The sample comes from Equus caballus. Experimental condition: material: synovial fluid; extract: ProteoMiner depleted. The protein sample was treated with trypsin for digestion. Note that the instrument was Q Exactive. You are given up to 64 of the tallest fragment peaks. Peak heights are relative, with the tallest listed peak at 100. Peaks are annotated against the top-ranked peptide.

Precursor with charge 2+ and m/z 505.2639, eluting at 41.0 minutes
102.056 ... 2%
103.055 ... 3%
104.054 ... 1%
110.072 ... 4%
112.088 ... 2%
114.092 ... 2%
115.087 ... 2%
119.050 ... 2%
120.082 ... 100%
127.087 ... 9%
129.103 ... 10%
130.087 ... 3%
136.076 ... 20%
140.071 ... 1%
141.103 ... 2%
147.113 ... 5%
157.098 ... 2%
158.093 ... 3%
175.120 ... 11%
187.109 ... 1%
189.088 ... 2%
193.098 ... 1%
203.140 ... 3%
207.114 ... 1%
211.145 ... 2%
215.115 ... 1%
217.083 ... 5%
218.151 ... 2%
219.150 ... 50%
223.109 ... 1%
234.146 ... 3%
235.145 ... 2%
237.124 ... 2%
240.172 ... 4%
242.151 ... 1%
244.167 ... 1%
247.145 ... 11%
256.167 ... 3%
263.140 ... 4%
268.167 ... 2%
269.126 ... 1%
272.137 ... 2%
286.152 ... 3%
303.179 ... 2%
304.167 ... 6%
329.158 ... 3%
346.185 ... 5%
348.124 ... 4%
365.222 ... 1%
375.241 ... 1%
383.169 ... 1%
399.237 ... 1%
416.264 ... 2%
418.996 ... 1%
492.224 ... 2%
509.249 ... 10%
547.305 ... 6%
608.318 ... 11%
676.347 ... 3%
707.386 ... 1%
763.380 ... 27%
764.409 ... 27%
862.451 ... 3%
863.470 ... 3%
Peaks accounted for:
175.120	y1 +R
303.179	y2 +Q
416.264	y3 +L
547.305	y4 +M
676.347	y5 +E
763.380	y6 +S
862.451	y7 +V
247.145	b2 +FV
158.093	y1-17
286.152	y2-17
399.237	y3-17
219.150	a2
187.109	internal VS
189.088	internal SE-28
217.083	internal SE
242.151	internal LQ
348.124	internal SEM
102.056	E immonium
104.054	M immonium
112.088	R-17 immonium
120.082	F immonium
Peptide: FVSEMLQR 0.99
Calculated mass: 1008.5063 Da
Mass error: +6.9 ppm
Cleavages seen: 7 of 7
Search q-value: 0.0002
Observed mass: 1008.513 Da
Stretches of unproven order: none